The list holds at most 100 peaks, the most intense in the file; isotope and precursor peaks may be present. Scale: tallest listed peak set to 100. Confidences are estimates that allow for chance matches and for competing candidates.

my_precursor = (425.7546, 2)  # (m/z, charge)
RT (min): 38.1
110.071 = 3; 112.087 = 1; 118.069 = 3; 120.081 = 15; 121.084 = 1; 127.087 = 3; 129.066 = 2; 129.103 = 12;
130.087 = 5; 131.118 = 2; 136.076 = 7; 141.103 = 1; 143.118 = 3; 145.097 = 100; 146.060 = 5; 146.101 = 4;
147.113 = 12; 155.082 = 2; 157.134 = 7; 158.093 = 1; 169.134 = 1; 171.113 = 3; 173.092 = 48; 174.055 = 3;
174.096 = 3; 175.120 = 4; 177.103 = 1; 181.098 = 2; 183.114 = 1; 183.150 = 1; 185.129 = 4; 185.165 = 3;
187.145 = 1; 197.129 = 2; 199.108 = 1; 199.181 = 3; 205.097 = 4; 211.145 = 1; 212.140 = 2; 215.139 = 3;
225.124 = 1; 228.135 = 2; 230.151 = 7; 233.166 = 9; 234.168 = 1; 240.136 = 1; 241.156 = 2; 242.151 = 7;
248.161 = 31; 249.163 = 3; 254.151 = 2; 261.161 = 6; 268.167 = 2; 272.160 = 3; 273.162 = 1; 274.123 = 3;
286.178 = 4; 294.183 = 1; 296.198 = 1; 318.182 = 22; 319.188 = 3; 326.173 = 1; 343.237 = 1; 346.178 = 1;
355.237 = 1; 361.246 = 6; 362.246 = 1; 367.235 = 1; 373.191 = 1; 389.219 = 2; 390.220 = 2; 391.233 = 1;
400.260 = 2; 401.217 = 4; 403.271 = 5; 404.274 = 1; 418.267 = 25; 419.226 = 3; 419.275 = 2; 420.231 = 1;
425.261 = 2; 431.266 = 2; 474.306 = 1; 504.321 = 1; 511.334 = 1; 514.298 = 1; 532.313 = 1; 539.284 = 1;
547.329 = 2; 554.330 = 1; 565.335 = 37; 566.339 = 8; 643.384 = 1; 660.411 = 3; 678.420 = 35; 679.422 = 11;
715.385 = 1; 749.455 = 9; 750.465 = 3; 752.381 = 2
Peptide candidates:
1. TALFGLTK, probability 99%
PTMs: none | Calculated mass: 849.4960 Da | Matched intensity: 82% | Bond coverage: 7 of 7 | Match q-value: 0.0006 | Precursor neutral mass: 849.495 Da
Peak identities:
m/z 120.081: imm F
m/z 121.084: imm F isotope
m/z 129.103: y1-H2O
m/z 130.087: y1-NH3
m/z 143.118: int. GL-CO
m/z 145.097: a2
m/z 146.101: a2 isotope
m/z 147.113: y1
m/z 155.082: b2-H2O
m/z 157.134: int. AL-CO
m/z 171.113: int. GL
m/z 173.092: b2
m/z 174.096: b2 isotope
m/z 177.103: int. FG-CO
m/z 185.129: int. AL
m/z 187.145: int. LT-CO
m/z 197.129: int. LT-H2O
m/z 205.097: int. FG
m/z 215.139: int. LT
m/z 230.151: y2-H2O
m/z 233.166: int. LF-CO
m/z 234.168: int. LF-CO isotope
m/z 248.161: y2
m/z 249.163: y2 isotope
m/z 254.151: int. GLT-H2O
m/z 261.161: int. LF
m/z 268.167: b3-H2O
m/z 272.160: int. GLT
m/z 273.162: int. GLT isotope
m/z 286.178: b3
m/z 318.182: int. LFG
m/z 319.188: int. LFG isotope
m/z 343.237: y3-H2O
m/z 361.246: y3
m/z 362.246: y3 isotope
m/z 389.219: int. ALFG
m/z 400.260: y4-H2O
m/z 418.267: y4
m/z 419.226: int. FGLT
m/z 420.231: int. FGLT isotope
m/z 431.266: int. LFGL
m/z 547.329: y5-H2O
m/z 565.335: y5
m/z 566.339: y5 isotope
m/z 660.411: y6-H2O
m/z 678.420: y6
m/z 679.422: y6 isotope
m/z 749.455: y7
m/z 750.465: y7 isotope

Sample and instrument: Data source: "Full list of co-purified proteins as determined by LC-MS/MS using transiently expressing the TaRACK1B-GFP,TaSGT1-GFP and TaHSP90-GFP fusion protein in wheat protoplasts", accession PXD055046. Source organism: Triticum aestivum. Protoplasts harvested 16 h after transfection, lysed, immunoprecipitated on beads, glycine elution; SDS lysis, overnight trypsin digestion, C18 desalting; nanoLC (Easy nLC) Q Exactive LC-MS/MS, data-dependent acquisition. Digested with trypsin. For these spectra the fragmentation method was HCD.